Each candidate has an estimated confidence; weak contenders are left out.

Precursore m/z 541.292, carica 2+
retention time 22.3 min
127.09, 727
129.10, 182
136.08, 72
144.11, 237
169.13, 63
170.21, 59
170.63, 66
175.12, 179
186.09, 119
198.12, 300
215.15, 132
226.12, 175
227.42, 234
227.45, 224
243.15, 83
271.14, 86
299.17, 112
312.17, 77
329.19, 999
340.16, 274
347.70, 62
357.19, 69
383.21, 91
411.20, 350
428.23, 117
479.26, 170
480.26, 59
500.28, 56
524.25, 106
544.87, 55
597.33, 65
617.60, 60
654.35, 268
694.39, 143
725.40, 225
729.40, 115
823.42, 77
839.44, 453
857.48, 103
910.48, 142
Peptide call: K(+43.01)ANAIPDGPR (confidence 0.65) or (+43.01)-KANAIPDGPR (confidence 0.25)
Protein: Tyrosine--tRNA ligase, mitochondrial (YARS2, Q9Y2Z4); Observed mass: 1080.569 Da
Explained peaks (first sequence): 144.11 [a1]; 175.12 [y1]; 186.09 [internal AN]; 215.15 [a2]; 226.12 [b2-17]; 243.15 [b2]; 271.14 [y5(2+)]; 299.17 [internal NAI]; 312.17 [y3-17]; 329.19 [y3]; 340.16 [b3-17]; 357.19 [b3]; 411.20 [b4-17]; 428.23 [b4]; 524.25 [y5-17]; 654.35 [y6]; 725.40 [y7]; 839.44 [y8]; 910.48 [y9]

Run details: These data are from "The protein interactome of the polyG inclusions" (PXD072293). Sample: Homo sapiens. The study identifies proteins associated with polyG intranuclear inclusions, relevant to neuronal intranuclear inclusion disease. HEK293T cells expressing nuclear-localized polyG–EGFP were lysed and the inclusions were purified by differential centrifugation and high-salt and sarcosyl washes, then analysed by proteomics. Sample details: strain: HEK293T; material: cells; genotype: nuclear polyG-EGFP overexpression; treatment: transfection with polyG-EGFP plasmid; time: 48 hours post transfection; extract: purified sarcosyl-insoluble inclusion fraction. Proteolysis: trypsin. MS2 spectra: HCD, acquired on timsTOF Pro.